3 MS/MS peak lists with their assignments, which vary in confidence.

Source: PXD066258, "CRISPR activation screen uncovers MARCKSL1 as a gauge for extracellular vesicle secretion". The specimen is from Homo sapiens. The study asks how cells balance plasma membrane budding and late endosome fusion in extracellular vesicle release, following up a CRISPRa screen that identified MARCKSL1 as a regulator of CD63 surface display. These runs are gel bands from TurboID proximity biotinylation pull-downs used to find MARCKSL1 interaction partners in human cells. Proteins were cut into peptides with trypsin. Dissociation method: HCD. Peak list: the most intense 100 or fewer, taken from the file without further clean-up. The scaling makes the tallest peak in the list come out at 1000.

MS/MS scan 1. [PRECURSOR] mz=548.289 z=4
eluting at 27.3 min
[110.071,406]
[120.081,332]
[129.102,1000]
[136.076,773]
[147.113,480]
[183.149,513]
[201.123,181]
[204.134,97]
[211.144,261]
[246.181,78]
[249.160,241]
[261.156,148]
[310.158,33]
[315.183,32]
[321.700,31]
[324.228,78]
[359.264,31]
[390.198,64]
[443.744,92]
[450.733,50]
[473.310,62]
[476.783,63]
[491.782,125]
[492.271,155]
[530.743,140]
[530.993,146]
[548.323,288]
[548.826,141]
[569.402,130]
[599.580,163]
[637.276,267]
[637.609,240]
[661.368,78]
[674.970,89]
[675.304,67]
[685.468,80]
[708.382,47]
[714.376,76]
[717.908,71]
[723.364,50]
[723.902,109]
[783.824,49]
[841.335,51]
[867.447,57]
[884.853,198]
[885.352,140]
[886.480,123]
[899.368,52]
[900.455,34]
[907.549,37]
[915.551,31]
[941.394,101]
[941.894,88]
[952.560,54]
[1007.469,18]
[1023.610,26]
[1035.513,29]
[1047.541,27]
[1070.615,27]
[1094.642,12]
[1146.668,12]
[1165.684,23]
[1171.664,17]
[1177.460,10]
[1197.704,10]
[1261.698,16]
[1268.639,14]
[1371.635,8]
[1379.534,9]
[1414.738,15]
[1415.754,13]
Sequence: LYGQWKNETYNSHPLLVK - 0.90
PTMs: none | Molecular formula: C102H152N26O28 | Calculated monoisotopic mass: 2189.1269 Da | From protein: THO complex subunit 2 (THOC2, Q8NI27) | Protein's organism: Homo sapiens
Fragment ions:
110.071,immonium H
129.102,y1-H2O
136.076,immonium Y
147.113,y1
246.181,y2
249.160,a2
324.228,internal PLL
359.264,y3
569.402,y5
907.549,y8
1070.615,y9
1171.664,y10
1414.738,y12

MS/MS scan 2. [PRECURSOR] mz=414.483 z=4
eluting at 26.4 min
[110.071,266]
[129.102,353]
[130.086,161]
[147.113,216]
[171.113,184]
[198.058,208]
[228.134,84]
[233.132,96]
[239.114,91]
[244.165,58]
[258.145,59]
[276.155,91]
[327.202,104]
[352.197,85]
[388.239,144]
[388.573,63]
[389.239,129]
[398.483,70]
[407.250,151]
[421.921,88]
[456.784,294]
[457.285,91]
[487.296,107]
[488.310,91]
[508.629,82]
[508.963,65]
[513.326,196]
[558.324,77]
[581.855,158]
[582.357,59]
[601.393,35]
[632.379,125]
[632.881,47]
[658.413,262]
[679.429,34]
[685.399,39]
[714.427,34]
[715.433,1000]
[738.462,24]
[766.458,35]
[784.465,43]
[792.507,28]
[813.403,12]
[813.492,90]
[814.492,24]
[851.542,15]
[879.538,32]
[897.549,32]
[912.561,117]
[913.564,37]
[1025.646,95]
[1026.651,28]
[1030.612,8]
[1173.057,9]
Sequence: M[Oxidation]MLTHLVVRPGLGSK - 0.60; alternatively MM[Oxidation]LTHLVVRPGLGSK - 0.35
Fragment ions under the best match:
110.071,immonium H
129.102,y1-H2O
130.086,y1-NH3
147.113,y1
228.134,internal GLG
258.145,internal LGS
352.197,internal LTH
388.239,y11^3
388.573,y11^3 M+1
398.483,precursor-CH4SO^4
407.250,y8^2
421.921,y12^3
456.784,y9^2
457.285,y9^2 M+1
513.326,y10^2
558.324,y6
581.855,y11^2
582.357,y11^2 M+1
632.379,y12^2
632.881,y12^2 M+1
714.427,y7
813.492,y8
814.492,y8 M+1
912.561,y9
913.564,y9 M+1
1025.646,y10
1026.651,y10 M+1

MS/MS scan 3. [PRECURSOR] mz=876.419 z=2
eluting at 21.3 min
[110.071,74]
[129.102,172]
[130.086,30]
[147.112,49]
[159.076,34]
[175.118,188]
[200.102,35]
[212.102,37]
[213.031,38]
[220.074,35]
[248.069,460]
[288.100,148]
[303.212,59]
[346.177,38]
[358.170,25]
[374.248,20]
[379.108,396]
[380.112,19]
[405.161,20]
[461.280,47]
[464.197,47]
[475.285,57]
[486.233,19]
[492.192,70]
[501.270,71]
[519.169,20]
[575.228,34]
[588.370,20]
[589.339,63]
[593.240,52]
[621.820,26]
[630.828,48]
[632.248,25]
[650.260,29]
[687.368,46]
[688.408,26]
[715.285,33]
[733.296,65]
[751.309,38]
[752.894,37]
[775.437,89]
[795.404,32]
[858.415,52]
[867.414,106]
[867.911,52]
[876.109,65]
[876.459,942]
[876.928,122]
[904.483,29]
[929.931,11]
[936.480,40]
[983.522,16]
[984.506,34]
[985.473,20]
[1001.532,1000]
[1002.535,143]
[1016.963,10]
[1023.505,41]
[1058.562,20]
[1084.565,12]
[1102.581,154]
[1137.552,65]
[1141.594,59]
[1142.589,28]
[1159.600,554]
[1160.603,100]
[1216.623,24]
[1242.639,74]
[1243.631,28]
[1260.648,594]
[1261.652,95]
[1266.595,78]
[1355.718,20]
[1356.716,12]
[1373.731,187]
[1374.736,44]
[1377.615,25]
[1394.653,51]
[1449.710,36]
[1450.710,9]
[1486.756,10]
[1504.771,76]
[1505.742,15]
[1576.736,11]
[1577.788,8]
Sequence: SC[Carbamidomethyl]MLTGTPESVQSAKR - 0.99
PTMs: carbamidomethylation on C2 | Molecular formula: C70H122N22O26S2 | Calculated monoisotopic mass: 1750.8342 Da | From protein: Far upstream element-binding protein 1 (FUBP1, Q96AE4) | Protein's organism: Homo sapiens
Fragment ions:
159.076,internal TG
175.118,y1
220.074,a2
248.069,b2
303.212,y2
346.177,internal MLT
374.248,y3
379.108,b3
380.112,b3 M+1
405.161,internal C[Carbamidomethyl]ML
461.280,y4
464.197,a4
492.192,b4
501.270,y9^2
575.228,b5-H2O
589.339,y5
593.240,b5
621.820,y12-H2O^2
630.828,y12^2
632.248,b6-H2O
650.260,b6
687.368,y13^2
688.408,y6
733.296,b7-H2O
751.309,b7
752.894,y14^2
775.437,y7
867.414,precursor-H2O^2
867.911,precursor-H2O^2 M+1
904.483,y8
983.522,y9-H2O
984.506,y9-NH3
1001.532,y9
1002.535,y9 M+1
1084.565,y10-H2O
1102.581,y10
1141.594,y11-H2O
1142.589,y11-H2O M+1
1159.600,y11
1160.603,y11 M+1
1242.639,y12-H2O
1260.648,y12
1261.652,y12 M+1
1355.718,y13-H2O
1356.716,y13-H2O M+1
1373.731,y13
1374.736,y13 M+1
1486.756,y14-H2O
1504.771,y14